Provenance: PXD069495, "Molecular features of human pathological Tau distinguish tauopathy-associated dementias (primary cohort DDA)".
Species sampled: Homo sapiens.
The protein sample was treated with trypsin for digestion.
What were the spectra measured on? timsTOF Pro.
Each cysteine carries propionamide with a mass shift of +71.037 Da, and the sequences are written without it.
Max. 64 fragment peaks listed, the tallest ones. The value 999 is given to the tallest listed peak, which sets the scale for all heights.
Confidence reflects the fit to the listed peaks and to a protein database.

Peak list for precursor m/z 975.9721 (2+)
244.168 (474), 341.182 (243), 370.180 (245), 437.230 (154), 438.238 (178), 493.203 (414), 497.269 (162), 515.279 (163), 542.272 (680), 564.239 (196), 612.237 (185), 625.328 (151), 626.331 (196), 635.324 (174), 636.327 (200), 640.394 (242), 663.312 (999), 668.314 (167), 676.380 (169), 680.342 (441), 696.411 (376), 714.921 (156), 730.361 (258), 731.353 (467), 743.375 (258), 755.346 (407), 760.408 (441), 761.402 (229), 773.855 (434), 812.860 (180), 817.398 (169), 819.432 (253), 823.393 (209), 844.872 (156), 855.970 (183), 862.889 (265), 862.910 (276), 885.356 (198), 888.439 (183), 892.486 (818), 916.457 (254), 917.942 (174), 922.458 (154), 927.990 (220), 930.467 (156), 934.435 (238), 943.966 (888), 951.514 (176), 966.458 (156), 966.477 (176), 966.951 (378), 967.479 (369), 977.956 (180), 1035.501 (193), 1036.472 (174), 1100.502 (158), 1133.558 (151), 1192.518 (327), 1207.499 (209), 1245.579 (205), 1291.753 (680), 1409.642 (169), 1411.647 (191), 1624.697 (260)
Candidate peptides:
1. GTFVHSTWTCPM[Oxidation]EVLR [probable]
Precursor mass error: +8.6 ppm | Backbone bonds with an ion: 7 of 15 | Protein match: Guanine deaminase (GDA, Q9Y2T3) | Position in protein: 15-30 | Species: Homo sapiens | Observed mass: 1949.930 Da
Peaks accounted for: 542.272 b5, 730.361 b7, 743.375 y6-NH3, 760.408 y6, 773.855 y12^2, 823.393 y13^2, 934.435 y7, 943.966 precursor-CH4SO^2, 966.951 precursor-H2O^2, 1035.501 y8, 1409.642 y11